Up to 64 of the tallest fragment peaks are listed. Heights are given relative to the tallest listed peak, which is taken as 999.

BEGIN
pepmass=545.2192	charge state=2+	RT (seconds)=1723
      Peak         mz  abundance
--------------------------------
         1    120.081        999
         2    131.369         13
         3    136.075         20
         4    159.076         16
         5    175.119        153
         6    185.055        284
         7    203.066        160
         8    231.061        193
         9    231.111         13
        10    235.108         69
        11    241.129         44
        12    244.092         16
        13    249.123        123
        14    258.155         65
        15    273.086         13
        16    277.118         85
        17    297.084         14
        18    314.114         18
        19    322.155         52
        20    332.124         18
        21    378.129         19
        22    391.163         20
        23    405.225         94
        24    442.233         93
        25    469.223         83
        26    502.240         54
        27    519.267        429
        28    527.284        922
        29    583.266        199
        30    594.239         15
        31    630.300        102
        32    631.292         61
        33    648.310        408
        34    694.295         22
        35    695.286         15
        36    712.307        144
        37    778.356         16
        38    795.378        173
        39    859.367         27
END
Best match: DDFENFM[Oxidation]R (confidence 99%)
Modified residues: oxidation on M7
Molecular formula: C46H64N12O17S
Precursor error: +0.5 ppm
Matched intensity: 62%
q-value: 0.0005
Specificity: one end was not made by the enzyme
Stretches of unproven order: none
What each peak is: {"120.081": "imm(F)", "519.267": "y4-CH4SO", "648.310": "y5-CH4SO", "583.266": "y4", "231.061": "b2", "795.378": "y6-CH4SO", "203.066": "a2", "175.119": "y1", "712.307": "y5", "405.225": "y3-CH4SO", "469.223": "y3", "258.155": "y2-CH4SO", "322.155": "y2", "859.367": "y6", "694.295": "y5-H2O", "391.163": "internal-FEN", "378.129": "b3", "695.286": "y5-NH3"}

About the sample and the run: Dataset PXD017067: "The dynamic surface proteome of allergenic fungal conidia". Enzymatic digestion was performed using trypsin. Source instrument: Q Exactive.